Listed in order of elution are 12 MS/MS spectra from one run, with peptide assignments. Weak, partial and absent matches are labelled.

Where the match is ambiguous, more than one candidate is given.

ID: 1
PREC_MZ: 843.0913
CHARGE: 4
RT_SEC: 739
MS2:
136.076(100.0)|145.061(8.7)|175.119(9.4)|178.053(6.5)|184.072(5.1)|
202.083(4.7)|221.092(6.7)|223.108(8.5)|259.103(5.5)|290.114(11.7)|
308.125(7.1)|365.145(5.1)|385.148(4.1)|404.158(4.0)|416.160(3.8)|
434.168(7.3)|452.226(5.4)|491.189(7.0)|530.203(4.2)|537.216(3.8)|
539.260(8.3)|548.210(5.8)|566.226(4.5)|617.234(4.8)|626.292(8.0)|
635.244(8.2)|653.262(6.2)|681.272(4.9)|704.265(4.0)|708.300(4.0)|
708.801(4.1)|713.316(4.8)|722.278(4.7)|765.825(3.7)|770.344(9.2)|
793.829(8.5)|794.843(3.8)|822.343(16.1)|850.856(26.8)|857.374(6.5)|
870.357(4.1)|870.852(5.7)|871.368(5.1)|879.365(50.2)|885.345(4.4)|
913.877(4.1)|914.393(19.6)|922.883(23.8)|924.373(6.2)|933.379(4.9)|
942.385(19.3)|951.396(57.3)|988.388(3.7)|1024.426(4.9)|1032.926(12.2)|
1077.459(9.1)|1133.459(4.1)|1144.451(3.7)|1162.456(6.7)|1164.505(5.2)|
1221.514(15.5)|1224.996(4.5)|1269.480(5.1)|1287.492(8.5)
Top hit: GSYGSGGSSYGSGGGSYGSGGGGGGH[Carbamidomethyl]GSYGSGSSSGGYR [likely, 70%]
Neutral mass: 3368.336 Da
Assigned peaks:
136.076 immonium Y
145.061 b2
175.119 y1
184.072 internal GSG-H2O
202.083 internal GSG
221.092 internal YG
259.103 internal GSGG
290.114 b3-H2O
308.125 b3
365.145 b4
434.168 b5-H2O
452.226 y4
491.189 b6-H2O
539.260 y5
548.210 b7-H2O
566.226 b7
626.292 y6
635.244 b8-H2O
653.262 b8
708.300 y14++
708.801 y14++ isotope
713.316 y7
722.278 b9-H2O
770.344 y8
793.829 y17++
822.343 y18++
850.856 y19++
857.374 y9
870.357 y20-H2O++
870.852 y20-NH3++
879.365 y20++
885.345 b10-H2O
913.877 y21-H2O++
914.393 y10
922.883 y21++
942.385 y22-H2O++
951.396 y22++
1032.926 y23++
1077.459 y11
1133.459 y26++
1164.505 y12
1221.514 y13
1224.996 y29-H2O++
1287.492 b16-H2O

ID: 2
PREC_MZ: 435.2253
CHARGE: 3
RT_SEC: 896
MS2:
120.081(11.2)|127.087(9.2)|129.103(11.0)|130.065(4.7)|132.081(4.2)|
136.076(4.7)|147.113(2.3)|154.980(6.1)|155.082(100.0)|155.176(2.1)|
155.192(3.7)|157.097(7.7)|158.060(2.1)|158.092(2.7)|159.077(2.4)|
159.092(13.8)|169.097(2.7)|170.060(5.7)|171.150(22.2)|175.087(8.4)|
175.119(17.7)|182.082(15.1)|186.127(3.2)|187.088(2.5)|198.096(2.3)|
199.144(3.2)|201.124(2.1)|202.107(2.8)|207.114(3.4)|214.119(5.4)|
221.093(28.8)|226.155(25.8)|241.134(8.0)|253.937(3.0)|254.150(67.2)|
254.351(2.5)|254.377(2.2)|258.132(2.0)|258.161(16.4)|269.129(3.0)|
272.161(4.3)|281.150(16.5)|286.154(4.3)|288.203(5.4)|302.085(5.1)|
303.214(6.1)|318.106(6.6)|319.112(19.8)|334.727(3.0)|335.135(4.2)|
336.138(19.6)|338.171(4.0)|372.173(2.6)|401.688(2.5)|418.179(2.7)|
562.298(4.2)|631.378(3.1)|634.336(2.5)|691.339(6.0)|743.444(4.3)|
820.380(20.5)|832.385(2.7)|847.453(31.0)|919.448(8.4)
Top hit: VVWVEESD[Carbamidomethyl]KR [likely, 70%]
Neutral mass: 1302.654 Da
Assigned peaks:
158.092 y1-NH3
159.092 immonium W
171.150 a2
175.119 y1
199.144 b2
303.214 y2
401.688 y6-H2O++
562.298 y4
691.339 y5
820.380 y6
919.448 y7

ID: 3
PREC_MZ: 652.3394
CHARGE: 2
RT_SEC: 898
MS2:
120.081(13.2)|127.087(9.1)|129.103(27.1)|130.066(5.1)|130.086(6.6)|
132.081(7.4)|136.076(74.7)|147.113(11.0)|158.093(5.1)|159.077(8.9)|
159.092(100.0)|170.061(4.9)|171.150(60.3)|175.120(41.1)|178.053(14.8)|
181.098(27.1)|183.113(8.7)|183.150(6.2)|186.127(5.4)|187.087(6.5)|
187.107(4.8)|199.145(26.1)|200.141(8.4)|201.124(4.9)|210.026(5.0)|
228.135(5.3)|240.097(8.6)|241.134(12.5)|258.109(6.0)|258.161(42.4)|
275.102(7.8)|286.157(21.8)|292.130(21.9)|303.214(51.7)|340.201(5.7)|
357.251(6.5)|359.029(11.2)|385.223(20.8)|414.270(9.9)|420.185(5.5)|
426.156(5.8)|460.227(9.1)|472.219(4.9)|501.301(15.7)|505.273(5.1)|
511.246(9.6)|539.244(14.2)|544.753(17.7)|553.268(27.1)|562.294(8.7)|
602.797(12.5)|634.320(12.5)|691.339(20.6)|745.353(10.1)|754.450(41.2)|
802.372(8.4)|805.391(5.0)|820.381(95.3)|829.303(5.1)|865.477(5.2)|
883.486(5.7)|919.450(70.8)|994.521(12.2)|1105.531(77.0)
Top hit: VVWVEESD[Carbamidomethyl]KR [unlikely, 35%]; alternatively VVWVEE[Carbamidomethyl]SDKR [unlikely, 25%]; alternatively VVWVE[Carbamidomethyl]ESDKR [unlikely, 15%]
Neutral mass: 1302.664 Da
Assigned peaks (first sequence):
158.093 y1-NH3
159.092 immonium W
171.150 a2
175.120 y1
199.145 b2
258.161 internal VW-CO
286.157 internal VW
303.214 y2
385.223 b3
460.227 y7++
544.753 y8-NH3++
553.268 y8++
562.294 y4
602.797 y9++
691.339 y5
802.372 y6-H2O
820.381 y6
919.450 y7
1105.531 y8

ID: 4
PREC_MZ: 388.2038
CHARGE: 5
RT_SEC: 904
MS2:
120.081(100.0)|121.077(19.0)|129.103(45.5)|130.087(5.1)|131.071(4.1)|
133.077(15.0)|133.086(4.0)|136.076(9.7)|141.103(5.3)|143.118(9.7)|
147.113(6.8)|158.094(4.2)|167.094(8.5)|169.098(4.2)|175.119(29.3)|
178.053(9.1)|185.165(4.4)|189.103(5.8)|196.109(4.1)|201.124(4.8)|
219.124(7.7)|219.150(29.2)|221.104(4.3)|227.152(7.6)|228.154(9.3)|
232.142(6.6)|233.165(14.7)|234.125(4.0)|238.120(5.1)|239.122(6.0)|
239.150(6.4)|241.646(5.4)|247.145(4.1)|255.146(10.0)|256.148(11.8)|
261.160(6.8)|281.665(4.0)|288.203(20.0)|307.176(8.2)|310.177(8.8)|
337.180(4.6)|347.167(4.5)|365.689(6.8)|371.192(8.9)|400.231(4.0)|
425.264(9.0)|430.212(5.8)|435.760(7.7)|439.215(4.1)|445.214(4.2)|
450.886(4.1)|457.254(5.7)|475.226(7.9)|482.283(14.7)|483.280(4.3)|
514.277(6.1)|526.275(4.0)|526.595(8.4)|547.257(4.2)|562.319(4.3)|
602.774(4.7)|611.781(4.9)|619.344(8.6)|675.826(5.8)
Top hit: IFVGGIKEDTEEHH[Carbamidomethyl]LR [likely, 65%]; alternatively IFVGGIKEDTEEH[Carbamidomethyl]HLR [unlikely, 5%]
Neutral mass: 1935.983 Da
Assigned peaks (first sequence):
120.081 immonium F
158.094 y1-NH3
175.119 y1
219.150 internal FV-CO
233.165 a2
241.646 y3++
247.145 internal FV
261.160 b2
288.203 y2
310.177 y4++
365.689 y5-H2O++
430.212 y6-H2O++
439.215 y6++
450.886 y10+++
482.283 y3
526.595 y13+++
547.257 y8++
602.774 y9-H2O++
611.781 y9++
619.344 y4
675.826 y10++

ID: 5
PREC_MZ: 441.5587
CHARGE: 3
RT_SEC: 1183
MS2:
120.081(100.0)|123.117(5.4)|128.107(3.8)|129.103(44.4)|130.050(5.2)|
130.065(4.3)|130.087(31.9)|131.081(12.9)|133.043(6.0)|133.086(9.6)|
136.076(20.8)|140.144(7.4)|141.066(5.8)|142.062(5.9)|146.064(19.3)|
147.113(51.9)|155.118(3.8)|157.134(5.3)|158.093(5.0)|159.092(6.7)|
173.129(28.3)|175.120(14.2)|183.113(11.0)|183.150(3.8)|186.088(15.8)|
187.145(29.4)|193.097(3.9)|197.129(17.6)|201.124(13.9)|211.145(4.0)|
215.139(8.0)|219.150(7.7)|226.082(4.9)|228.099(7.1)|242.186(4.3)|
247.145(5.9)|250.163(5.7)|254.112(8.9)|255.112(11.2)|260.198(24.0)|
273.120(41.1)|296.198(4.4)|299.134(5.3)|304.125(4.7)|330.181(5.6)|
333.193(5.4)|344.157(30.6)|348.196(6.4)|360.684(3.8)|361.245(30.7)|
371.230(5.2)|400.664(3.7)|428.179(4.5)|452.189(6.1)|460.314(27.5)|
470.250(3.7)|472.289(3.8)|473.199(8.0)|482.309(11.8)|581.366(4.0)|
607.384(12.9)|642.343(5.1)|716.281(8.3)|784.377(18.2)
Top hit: [Carbamidomethyl]-TNAENEFVTIK [likely, 75%]
Neutral mass: 1321.654 Da
Assigned peaks:
120.081 immonium F
129.103 y1-H2O
130.087 y1-NH3
131.081 a1
147.113 y1
158.093 internal NA-CO
173.129 internal VT-CO
183.113 internal VT-H2O
186.088 internal NA
187.145 internal TI-CO
197.129 internal TI-H2O
201.124 internal VT
215.139 internal TI
219.150 internal FV-CO
242.186 y2-H2O
247.145 internal FV
255.112 b2-H2O
260.198 y2
273.120 b2
344.157 b3
361.245 y3
460.314 y4
473.199 b4
607.384 y5
716.281 b6

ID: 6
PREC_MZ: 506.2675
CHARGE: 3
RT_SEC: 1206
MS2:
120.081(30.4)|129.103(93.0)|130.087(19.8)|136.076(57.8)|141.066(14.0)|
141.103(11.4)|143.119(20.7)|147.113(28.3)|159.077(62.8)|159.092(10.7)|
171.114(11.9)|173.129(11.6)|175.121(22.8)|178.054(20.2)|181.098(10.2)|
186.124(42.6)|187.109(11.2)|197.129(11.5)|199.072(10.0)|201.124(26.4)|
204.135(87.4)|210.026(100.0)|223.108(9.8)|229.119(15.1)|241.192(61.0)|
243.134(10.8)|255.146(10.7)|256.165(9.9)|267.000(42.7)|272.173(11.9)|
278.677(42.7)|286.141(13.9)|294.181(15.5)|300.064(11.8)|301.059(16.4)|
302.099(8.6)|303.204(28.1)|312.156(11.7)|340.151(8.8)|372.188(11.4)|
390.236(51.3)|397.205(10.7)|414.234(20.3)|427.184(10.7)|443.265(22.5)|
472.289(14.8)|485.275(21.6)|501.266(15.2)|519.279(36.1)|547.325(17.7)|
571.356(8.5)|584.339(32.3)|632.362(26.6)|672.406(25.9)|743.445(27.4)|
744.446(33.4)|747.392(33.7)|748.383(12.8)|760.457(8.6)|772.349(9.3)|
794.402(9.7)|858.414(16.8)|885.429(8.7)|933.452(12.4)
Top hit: LGKDAVE[Carbamidomethyl]DLESVGK [likely, 70%]
Neutral mass: 1515.781 Da
Assigned peaks:
129.103 y1-H2O
130.087 y1-NH3
141.103 b3-H2O++
143.119 a2
147.113 y1
171.114 b2
186.124 y2-H2O
187.109 y2-NH3
204.135 y2
286.141 internal DAV
303.204 y3
372.188 internal GKDA
390.236 y4
397.205 b4-NH3
414.234 b4
485.275 b5
501.266 y5-H2O
519.279 y5
584.339 b6
632.362 y6
747.392 y7
885.429 b8
933.452 y8

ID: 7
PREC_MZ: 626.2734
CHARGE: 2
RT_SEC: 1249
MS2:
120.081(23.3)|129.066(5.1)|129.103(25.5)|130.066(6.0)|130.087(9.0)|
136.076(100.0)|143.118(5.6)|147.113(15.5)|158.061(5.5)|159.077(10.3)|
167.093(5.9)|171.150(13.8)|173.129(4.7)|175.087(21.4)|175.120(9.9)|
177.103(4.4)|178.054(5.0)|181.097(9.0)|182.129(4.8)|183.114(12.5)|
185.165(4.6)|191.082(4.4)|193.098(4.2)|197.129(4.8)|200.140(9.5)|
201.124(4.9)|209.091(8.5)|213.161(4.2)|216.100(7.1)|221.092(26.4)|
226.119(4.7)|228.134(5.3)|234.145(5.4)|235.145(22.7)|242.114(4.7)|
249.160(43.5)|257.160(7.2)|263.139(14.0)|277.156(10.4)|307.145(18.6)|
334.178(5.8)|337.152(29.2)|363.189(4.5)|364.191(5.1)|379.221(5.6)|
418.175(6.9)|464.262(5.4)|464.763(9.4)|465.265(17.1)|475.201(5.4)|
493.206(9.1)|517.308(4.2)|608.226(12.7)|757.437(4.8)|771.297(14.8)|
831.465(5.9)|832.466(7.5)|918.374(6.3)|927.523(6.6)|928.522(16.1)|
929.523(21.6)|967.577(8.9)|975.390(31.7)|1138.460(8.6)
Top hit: IYGFYDE[Carbamidomethyl]C[Carbamidomethyl]K [likely, 65%]; alternatively IYGFYD[Carbamidomethyl]EC[Carbamidomethyl]K [unlikely, 10%]
Neutral mass: 1250.532 Da
Assigned peaks (first sequence):
120.081 immonium F
129.103 y1-H2O
130.087 y1-NH3
136.076 immonium Y
147.113 y1
193.098 internal YG-CO
221.092 internal YG
249.160 a2
277.156 b2
307.145 y2
334.178 b3
475.201 y3-H2O
493.206 y3
608.226 y4
771.297 y5
918.374 y6
975.390 y7
1138.460 y8

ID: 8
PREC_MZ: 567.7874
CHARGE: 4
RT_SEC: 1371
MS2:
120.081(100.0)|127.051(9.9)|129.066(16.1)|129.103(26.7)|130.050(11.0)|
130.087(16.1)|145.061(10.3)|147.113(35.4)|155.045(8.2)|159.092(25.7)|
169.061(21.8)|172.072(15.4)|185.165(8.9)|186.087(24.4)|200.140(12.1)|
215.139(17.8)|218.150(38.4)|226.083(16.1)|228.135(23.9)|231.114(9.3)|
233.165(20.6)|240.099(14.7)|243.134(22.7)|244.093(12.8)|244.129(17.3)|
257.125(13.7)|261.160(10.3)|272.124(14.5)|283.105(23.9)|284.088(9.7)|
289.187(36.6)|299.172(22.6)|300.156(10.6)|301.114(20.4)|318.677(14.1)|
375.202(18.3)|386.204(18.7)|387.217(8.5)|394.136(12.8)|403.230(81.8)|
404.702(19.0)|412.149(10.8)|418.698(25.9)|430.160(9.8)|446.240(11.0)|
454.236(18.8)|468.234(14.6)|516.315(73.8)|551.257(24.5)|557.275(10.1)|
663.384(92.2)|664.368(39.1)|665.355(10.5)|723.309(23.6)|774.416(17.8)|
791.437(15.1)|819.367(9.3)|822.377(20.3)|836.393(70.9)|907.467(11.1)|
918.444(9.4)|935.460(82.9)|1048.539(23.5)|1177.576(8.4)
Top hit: LGEHNID[Carbamidomethyl]VLEGNEQFINAAK [possible, 60%]; alternatively LGEH[Carbamidomethyl]NIDVLEGNEQFINAAK [unlikely, 5%]
Neutral mass: 2267.120 Da
Assigned peaks (first sequence):
120.081 immonium F
129.103 y1-H2O
130.087 y1-NH3
147.113 y1
172.072 internal GN
186.087 internal NA
200.140 y2-H2O
215.139 internal LE-CO
218.150 y2
226.083 internal NE-H2O
228.135 internal NI
233.165 internal FI-CO
243.134 internal LE
244.093 internal NE
244.129 internal D[Carbamidomethyl]V-CO
257.125 internal NAA
261.160 internal FI
272.124 internal D[Carbamidomethyl]V
283.105 internal EGN-H2O
289.187 y3
299.172 internal INA
300.156 b3
301.114 internal EGN
375.202 internal FIN
386.204 y4-NH3
403.230 y4
418.698 b7++
430.160 internal EGNE
446.240 internal FINA
468.234 b8++
516.315 y5
551.257 b5
663.384 y6
774.416 y7-NH3
791.437 y7
819.367 b7-NH3
836.393 b7
907.467 y16-H2O++
935.460 b8
1048.539 b9
1177.576 b10

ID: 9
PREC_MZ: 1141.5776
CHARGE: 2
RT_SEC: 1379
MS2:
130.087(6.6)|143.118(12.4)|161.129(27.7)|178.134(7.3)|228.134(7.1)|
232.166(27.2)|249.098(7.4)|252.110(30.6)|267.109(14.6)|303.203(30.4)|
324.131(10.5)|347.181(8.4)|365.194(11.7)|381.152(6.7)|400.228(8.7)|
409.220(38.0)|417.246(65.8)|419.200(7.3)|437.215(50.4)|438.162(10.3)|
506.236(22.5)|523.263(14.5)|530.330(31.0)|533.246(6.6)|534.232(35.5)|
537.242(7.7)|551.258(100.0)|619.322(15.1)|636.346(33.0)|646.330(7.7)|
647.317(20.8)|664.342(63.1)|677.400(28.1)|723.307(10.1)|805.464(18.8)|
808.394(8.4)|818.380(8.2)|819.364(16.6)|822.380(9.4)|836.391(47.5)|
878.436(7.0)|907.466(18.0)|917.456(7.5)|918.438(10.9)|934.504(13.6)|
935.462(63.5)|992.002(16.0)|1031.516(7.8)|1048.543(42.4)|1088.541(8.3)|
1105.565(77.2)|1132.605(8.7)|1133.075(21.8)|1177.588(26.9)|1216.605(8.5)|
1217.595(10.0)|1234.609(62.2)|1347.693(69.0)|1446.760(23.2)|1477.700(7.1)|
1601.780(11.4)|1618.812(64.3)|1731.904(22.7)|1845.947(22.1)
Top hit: LGEHNIE[Carbamidomethyl]VLEGNEQFINAAK [unlikely, 15%]; alternatively LGEHNIEVLEGNE[Carbamidomethyl]QFINAAK [unlikely, 10%]; alternatively LGEHNIEVLE[Carbamidomethyl]GNEQFINAAK [unlikely, 10%]
Neutral mass: 2281.141 Da
Assigned peaks (first sequence):
130.087 y1-NH3
143.118 a2
324.131 internal GEH
365.194 internal HNI
381.152 internal EHN
409.220 a4
419.200 b4-H2O
437.215 b4
523.263 a5
533.246 b5-H2O
534.232 b5-NH3
551.258 b5
636.346 a6
646.330 b6-H2O
647.317 b6-NH3
664.342 b6
992.002 y17++
1618.812 y14
1731.904 y15
1845.947 y16

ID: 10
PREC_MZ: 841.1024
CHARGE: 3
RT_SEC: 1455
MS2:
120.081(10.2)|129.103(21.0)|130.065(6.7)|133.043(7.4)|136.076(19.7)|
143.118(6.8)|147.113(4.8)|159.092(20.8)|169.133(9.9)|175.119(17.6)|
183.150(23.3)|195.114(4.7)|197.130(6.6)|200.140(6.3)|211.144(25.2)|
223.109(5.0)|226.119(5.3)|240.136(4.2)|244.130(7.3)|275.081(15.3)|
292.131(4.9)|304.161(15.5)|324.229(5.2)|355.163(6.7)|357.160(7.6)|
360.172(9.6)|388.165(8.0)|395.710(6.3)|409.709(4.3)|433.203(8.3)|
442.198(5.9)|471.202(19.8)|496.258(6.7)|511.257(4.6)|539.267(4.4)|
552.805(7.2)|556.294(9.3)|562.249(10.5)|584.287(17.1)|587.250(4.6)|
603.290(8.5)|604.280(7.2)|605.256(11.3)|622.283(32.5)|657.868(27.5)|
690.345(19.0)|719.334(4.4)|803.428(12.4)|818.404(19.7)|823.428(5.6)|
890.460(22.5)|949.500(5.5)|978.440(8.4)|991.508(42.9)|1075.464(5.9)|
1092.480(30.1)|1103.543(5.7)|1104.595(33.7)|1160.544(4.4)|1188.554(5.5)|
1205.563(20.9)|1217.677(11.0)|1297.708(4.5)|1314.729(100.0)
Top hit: KDSYQPVC[Carbamidomethyl]NIPIITSLKEEER with an M+2 precursor [confident, 99%]
Calculated mass: 2518.2737 Da
Neutral mass: 2520.285 Da (M+2 peak)
Assigned peaks:
133.043 immonium C(cam)
136.076 immonium Y
169.133 internal PV-CO
175.119 y1
183.150 internal IP-CO
197.130 internal PV
211.144 internal IP
226.119 b2-H2O
244.130 b2
275.081 internal C[Carbamidomethyl]N
292.131 internal YQ
304.161 y2
324.229 internal IPI
357.160 internal PVC[Carbamidomethyl]
360.172 b6++
388.165 internal C[Carbamidomethyl]NI
409.709 b7++
433.203 y3
471.202 internal PVC[Carbamidomethyl]N
496.258 y8++
552.805 y9++
562.249 y4
584.287 internal PVC[Carbamidomethyl]NI
603.290 b10++
604.280 b5-H2O
605.256 b5-NH3
622.283 b5
657.868 y11++
690.345 y5
719.334 b6
803.428 y6
818.404 b7
890.460 y7
949.500 y16++
978.440 b8
991.508 y8
1075.464 b9-NH3
1092.480 b9
1104.595 y9
1188.554 b10-NH3
1205.563 b10
1217.677 y10
1297.708 y11-NH3
1314.729 y11

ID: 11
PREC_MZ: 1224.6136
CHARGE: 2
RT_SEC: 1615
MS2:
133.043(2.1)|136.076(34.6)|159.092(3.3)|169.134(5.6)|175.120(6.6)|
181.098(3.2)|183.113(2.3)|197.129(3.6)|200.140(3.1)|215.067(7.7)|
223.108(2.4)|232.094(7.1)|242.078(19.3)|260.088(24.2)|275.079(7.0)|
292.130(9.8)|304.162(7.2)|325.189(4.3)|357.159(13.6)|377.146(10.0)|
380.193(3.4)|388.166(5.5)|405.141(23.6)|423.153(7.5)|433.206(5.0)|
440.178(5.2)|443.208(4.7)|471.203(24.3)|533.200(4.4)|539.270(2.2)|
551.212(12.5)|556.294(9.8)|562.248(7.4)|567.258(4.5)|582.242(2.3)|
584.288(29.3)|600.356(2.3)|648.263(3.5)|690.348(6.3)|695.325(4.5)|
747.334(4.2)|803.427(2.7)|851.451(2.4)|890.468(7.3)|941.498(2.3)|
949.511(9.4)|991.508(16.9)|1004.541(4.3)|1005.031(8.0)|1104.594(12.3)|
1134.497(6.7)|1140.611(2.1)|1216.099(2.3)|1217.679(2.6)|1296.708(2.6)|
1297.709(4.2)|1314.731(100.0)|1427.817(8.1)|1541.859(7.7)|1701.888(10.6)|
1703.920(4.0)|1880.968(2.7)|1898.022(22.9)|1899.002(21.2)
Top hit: [Carbamidomethyl]-DSYQPVC[Carbamidomethyl]NIPIITSLKEEER [possible, 60%]; alternatively D[Carbamidomethyl]SYQPVC[Carbamidomethyl]NIPIITSLKEEER [unlikely, 15%]
Neutral mass: 2447.213 Da
Assigned peaks (first sequence):
133.043 immonium C(cam)
136.076 immonium Y
169.134 internal PV-CO
175.120 y1
197.129 internal PV
232.094 a2
242.078 b2-H2O
260.088 b2
275.079 internal C[Carbamidomethyl]N
292.130 internal YQ
304.162 y2
325.189 internal QPV
357.159 internal PVC[Carbamidomethyl]
388.166 internal C[Carbamidomethyl]NI
405.141 b3-H2O
423.153 b3
433.206 y3
471.203 internal PVC[Carbamidomethyl]N
533.200 b4-H2O
551.212 b4
562.248 y4
584.288 internal PVC[Carbamidomethyl]NI
648.263 b5
690.348 y5
747.334 b6
803.427 y6
851.451 y14++
890.468 y7
949.511 y16++
991.508 y8
1004.541 y17-H2O++
1005.031 y17-NH3++
1104.594 y9
1134.497 b9
1216.099 precursor-NH3++
1217.679 y10
1296.708 y11-H2O
1297.709 y11-NH3
1314.731 y11
1427.817 y12
1541.859 y13
1701.888 y14
1880.968 y16-NH3
1898.022 y16

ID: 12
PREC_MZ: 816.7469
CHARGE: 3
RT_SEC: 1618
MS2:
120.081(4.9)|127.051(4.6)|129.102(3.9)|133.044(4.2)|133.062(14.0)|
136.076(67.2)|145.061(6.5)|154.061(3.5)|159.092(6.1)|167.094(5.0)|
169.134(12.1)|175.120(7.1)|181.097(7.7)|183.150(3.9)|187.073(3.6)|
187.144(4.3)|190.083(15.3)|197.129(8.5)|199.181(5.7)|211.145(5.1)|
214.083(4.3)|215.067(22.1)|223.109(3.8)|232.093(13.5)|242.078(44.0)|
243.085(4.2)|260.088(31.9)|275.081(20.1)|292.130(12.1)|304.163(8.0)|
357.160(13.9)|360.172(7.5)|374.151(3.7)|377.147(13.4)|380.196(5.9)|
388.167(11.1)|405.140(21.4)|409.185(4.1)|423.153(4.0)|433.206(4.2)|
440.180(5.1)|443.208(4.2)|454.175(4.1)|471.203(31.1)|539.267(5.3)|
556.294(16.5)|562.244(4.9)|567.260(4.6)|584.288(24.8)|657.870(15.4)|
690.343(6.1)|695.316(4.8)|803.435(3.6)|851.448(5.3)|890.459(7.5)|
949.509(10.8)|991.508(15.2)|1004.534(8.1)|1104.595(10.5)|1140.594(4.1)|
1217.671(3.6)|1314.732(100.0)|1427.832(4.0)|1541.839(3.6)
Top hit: [Carbamidomethyl]-DSYQPVC[Carbamidomethyl]NIPIITSLKEEER [possible, 55%]; alternatively D[Carbamidomethyl]SYQPVC[Carbamidomethyl]NIPIITSLKEEER [unlikely, 20%]
Neutral mass: 2447.219 Da
Assigned peaks (first sequence):
133.044 immonium C(cam)
136.076 immonium Y
145.061 a1
169.134 internal PV-CO
175.120 y1
183.150 internal IP-CO
197.129 internal PV
211.145 internal IP
232.093 a2
242.078 b2-H2O
260.088 b2
275.081 internal C[Carbamidomethyl]N
292.130 internal YQ
304.163 y2
357.160 internal PVC[Carbamidomethyl]
374.151 internal VC[Carbamidomethyl]N
388.167 internal C[Carbamidomethyl]NI
405.140 b3-H2O
423.153 b3
433.206 y3
471.203 internal PVC[Carbamidomethyl]N
562.244 y4
584.288 internal PVC[Carbamidomethyl]NI
657.870 y11++
690.343 y5
803.435 y6
851.448 y14++
890.459 y7
949.509 y16++
991.508 y8
1004.534 y17-H2O++
1104.595 y9
1217.671 y10
1314.732 y11

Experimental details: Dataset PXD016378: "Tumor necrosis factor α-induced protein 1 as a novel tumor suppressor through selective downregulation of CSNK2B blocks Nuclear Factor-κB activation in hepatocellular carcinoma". Organism: Homo sapiens. The study examines TNFAIP1 as a tumor suppressor in hepatocellular carcinoma acting through CSNK2B and NF-κB. Interaction partners of Myc-tagged TNFAIP1 were pulled down from MHCC97H cells by anti-Myc co-immunoprecipitation and identified by LC-MS/MS. Sample conditions: strain: MHCC97H; material: cells; genotype: overexpression of Myc-tagged TNFAIP1; treatment: anti-Myc co-immunoprecipitation; extract: anti-Myc pull-down, in-gel tryptic digest. Digestion of the proteins employed trypsin. Note that the data were acquired on Q Exactive HF-X with HCD fragmentation.